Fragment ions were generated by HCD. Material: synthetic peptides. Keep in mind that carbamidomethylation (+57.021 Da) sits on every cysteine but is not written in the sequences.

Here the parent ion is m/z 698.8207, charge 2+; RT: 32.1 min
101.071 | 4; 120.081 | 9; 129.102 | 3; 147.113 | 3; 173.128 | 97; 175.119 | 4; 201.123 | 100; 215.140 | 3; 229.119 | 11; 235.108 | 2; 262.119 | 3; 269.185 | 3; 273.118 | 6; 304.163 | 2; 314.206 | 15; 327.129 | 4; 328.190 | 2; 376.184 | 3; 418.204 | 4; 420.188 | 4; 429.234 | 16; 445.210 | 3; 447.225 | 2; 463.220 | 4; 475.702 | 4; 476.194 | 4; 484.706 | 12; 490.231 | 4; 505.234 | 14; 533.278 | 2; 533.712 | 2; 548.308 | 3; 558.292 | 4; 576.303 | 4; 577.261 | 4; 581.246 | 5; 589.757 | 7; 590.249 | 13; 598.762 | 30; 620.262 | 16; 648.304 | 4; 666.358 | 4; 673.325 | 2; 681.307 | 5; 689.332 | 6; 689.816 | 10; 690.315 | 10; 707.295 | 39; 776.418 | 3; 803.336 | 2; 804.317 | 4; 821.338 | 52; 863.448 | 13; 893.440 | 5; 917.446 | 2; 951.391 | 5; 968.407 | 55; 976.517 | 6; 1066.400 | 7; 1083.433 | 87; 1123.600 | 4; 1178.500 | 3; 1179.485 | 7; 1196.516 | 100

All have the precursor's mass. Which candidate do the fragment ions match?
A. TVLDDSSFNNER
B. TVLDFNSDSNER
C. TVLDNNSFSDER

Answer: B, TVLDFNSDSNER. How many b and y ions match? 12 for A, 16 for B and 11 for C.

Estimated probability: 0.99
Fragment annotation: F immonium at 120.081, a2 at 173.128, y1 at 175.119, b2 at 201.123, int LD at 229.119, int FN at 262.119, y2 at 304.163, b3 at 314.206, int LDF at 376.184, y3 at 418.204, b4 at 429.234, y8-18^2+ at 475.702, y8-17^2+ at 476.194, y8^2+ at 484.706, int LDFN at 490.231, y4 at 505.234, y9-17^2+ at 533.712, a5 at 548.308, b5-18 at 558.292, b5 at 576.303, y10-18^2+ at 589.757, y10-17^2+ at 590.249, y10^2+ at 598.762, y5 at 620.262, b6-17 at 673.325, parent-18^2+ at 689.816, parent-18^2+ iso1 at 690.315, y6 at 707.295, y7-17 at 804.317, y7 at 821.338, y8 at 968.407, y9-17 at 1066.400, y9 at 1083.433, y10-18 at 1178.500, y10-17 at 1179.485, y10 at 1196.516